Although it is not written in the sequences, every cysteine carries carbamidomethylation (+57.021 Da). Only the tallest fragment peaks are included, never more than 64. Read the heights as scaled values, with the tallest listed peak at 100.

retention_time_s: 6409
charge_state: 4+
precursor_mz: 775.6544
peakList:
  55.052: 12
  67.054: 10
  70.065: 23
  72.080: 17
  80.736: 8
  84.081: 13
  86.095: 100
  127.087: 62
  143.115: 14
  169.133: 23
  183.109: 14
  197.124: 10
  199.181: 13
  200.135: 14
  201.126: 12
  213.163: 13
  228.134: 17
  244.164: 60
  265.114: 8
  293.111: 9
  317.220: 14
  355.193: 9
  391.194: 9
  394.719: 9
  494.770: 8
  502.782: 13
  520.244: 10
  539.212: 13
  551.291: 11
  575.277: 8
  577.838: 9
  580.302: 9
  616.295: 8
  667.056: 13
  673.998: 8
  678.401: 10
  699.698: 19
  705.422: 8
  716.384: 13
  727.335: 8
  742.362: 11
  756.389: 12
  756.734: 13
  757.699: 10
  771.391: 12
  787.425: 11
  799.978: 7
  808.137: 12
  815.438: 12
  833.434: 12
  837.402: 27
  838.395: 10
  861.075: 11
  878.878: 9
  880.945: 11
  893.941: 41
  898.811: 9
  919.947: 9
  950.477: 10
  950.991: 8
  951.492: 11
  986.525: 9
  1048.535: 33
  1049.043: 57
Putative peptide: LNYELTVK[Carbamyl]PVILGLETDHSVVAEYEPK, tentative, 40%
Peaks accounted for: 244.16 y2+; 837.40 y15++; 893.94 y16++; 950.48 y17++; 1048.54 y19++; 756.39 y20+++; 228.13 b2+; 391.19 b3+; 520.24 b4+; 833.43 b7+; 502.78 b8++; 551.29 b9++; 355.19 y3-H2O+; 616.30 b5-NH3+; 815.44 b7-H2O+; 986.53 b8-H2O+; 200.14 a2+; 771.39 prec-NH3++++; 265.11 int. YE-CO; 293.11 int. YE; 70.07 imm P; 72.08 imm V; 84.08 imm K-NH3; 86.10 imm L/I; 1049.04 y19++ isotope

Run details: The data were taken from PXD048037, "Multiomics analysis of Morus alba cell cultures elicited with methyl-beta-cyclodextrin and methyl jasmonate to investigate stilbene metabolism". Taxonomy: Morus alba. Morus alba cell suspension cultures were elicited with methyl-beta-cyclodextrin plus methyl jasmonate to study stilbene biosynthesis. Elicited and control cultures were sampled over a time course, and label-free proteomics was run at 24, 48 and 72 hours alongside RNA-seq used to reannotate the genome. Conditions of this sample: material: suspension culture cells; extract: total protein, phenol extraction, tryptic digest. The proteins had been digested by trypsin. Instrument = 6550 iFunnel Q-TOF LC/MS; fragmentation = CID.